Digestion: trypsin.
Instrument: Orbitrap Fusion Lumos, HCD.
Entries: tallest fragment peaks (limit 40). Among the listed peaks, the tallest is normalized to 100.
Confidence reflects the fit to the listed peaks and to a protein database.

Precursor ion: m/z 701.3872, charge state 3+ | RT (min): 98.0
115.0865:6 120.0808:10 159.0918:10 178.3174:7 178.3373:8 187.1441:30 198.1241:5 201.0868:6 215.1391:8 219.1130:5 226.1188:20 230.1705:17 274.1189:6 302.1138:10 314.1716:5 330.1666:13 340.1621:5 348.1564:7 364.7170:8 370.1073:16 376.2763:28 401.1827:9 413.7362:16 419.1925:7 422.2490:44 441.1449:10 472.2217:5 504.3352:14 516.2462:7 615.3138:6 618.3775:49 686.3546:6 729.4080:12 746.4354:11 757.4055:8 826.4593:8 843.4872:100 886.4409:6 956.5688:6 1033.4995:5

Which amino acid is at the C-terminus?
K, that is, lysine.

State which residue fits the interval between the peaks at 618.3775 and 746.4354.
Gap: 128.0579 | Match: glutamine (Q) | Residue mass: 128.0586

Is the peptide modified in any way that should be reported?
Affirmative: a TMT 6/10/11-plex tag on K16.

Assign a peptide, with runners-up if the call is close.
  TIDWVAFAEIIPQNQK[+229.1629] (prob. 0.99)

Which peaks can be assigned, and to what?
y1 = 376.2763; y2 = 504.3352; y3 = 618.3775; y4 = 746.4354; y5 = 843.4872; y5²⁺ = 422.2490; y6 = 956.5688; b2 = 215.1391; b3 = 330.1666; b4 = 516.2462; b5 = 615.3138; b6 = 686.3546; b9 = 1033.4995; y4-NH3 = 729.4080; y5-NH3 = 826.4593; y5-NH3²⁺ = 413.7362; b8-H2O = 886.4409; a2 = 187.1441; internal-PQ-CO = 198.1241; internal-AE = 201.0868; internal-AF = 219.1130; internal-PQ = 226.1188; internal-DW-CO = 274.1189; internal-DW = 302.1138; internal-AEI = 314.1716; internal-PQN = 340.1621; internal-FAE = 348.1564; internal-DWV = 401.1827; internal-AFAE = 419.1925; internal-DWVA = 472.2217; Imm-F = 120.0808; Imm-W = 159.0918; intact tag = 230.1705

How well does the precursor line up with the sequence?
Against the calculated m/z of 701.3876, the error is -0.6 ppm.